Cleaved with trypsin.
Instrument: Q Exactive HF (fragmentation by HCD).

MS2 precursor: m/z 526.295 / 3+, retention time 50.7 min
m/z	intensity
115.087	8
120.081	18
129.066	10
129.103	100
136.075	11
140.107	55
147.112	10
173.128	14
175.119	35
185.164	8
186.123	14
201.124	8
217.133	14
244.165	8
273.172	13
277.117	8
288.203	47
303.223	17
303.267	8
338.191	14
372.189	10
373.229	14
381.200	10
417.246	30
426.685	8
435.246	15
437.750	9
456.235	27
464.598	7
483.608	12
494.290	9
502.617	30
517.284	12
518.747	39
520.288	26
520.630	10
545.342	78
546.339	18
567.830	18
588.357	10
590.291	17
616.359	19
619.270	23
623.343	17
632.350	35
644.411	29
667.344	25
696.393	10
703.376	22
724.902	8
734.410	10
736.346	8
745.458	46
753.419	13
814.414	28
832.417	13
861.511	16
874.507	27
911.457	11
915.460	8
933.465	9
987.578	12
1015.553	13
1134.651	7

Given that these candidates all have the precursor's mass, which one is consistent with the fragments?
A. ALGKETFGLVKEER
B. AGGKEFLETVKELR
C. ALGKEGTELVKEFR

B fits best. Match counts for b and y ions: 2 for A, 23 for B and 2 for C.

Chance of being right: 0.99
Annotation: 545.34 = y_4, 288.20 = y_2, 745.46 = y_6, 175.12 = y_1, 632.35 = y_10++, 417.25 = y_3, 502.62 = y_13+++, 644.41 = y_5, 814.41 = b_8-H2O, 874.51 = y_7, 520.29 = precursor-H2O+++, 703.38 = b_7, 120.08 = Imm-F, 567.83 = y_9++, 590.29 = b_6, 623.34 = y_10-H2O++, 173.13 = internal-TV-CO, 186.12 = internal-GK, 373.23 = y_6++, 832.42 = b_8, 273.17 = y_4++, 753.42 = y_13++, 987.58 = y_8, 483.61 = y_12+++, 372.19 = internal-GGKE, 129.07 = b_2, 696.39 = y_11++, 494.29 = y_8++, 933.47 = b_9, 437.75 = y_7++, 201.12 = internal-TV, 724.90 = y_12++, 915.46 = b_9-H2O, 277.12 = internal-EF, 464.60 = y_11+++, 1134.65 = y_9